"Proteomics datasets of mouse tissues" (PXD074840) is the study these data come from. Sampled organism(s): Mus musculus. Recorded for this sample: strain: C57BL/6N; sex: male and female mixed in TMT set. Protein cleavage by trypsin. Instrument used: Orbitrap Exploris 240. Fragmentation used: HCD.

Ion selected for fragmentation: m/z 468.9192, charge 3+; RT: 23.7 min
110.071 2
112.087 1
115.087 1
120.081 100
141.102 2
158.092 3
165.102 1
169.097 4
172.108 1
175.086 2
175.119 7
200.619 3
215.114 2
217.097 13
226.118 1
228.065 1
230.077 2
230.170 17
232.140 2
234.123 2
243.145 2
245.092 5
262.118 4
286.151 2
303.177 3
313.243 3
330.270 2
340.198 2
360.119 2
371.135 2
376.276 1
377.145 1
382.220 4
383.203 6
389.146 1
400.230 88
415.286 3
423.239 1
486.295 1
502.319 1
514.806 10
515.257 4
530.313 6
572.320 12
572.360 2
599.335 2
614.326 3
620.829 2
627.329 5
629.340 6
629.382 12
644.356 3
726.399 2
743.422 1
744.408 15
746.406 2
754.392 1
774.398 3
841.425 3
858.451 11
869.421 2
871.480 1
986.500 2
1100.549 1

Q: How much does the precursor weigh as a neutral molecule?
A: In daltons, 1403.736, from (m/z − 1.00728) × 3.

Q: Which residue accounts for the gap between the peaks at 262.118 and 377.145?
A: The step is 115.027; aspartate (D) has residue mass 115.027 and matches it.

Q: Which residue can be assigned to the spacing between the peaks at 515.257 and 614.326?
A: The step is 99.069; valine (V) has residue mass 99.068 and matches it.

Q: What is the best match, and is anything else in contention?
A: {"FNDGK(+229.16)VDPAGR": 0.99}

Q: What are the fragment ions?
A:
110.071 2 ?
112.087 1 Imm-R-NH3
115.087 1 ?
120.081 100 Imm-F
141.102 2 int PA-CO
158.092 3 y1-NH3
165.102 1 ?
169.097 4 int PA
172.108 1 ?
175.086 2 ?
175.119 7 y1
200.619 3 y4(2+)
215.114 2 y2-NH3
217.097 13 ?
226.118 1 int PAG
228.065 1 ?
230.077 2 int ND
230.170 17 whole tag
232.140 2 y2
234.123 2 a2
243.145 2 ?
245.092 5 b2-NH3
262.118 4 b2
286.151 2 y3-NH3
303.177 3 y3
313.243 3 ?
330.270 2 ?
340.198 2 ?
360.119 2 b3-NH3
371.135 2 ?
376.276 1 ?
377.145 1 b3
382.220 4 y4-H2O
383.203 6 y4-NH3
389.146 1 ?
400.230 88 y4
415.286 3 int GK(+229.16)
423.239 1 ?
486.295 1 y7(2+)
502.319 1 ?
514.806 10 y8(2+)
515.257 4 y5
530.313 6 int DGK(+229.16)
572.320 12 y9(2+)
572.360 2 int K(+229.16)VD
599.335 2 ?
614.326 3 y6
620.829 2 y10-NH3(2+)
627.329 5 ?
629.340 6 y10(2+)
629.382 12 int DGK(+229.16)V
644.356 3 int NDGK(+229.16)
726.399 2 ?
743.422 1 ?
744.408 15 ?
746.406 2 ?
754.392 1 ?
774.398 3 b5-NH3
841.425 3 ?
858.451 11 ?
869.421 2 ?
871.480 1 ?
986.500 2 ?
1100.549 1 ?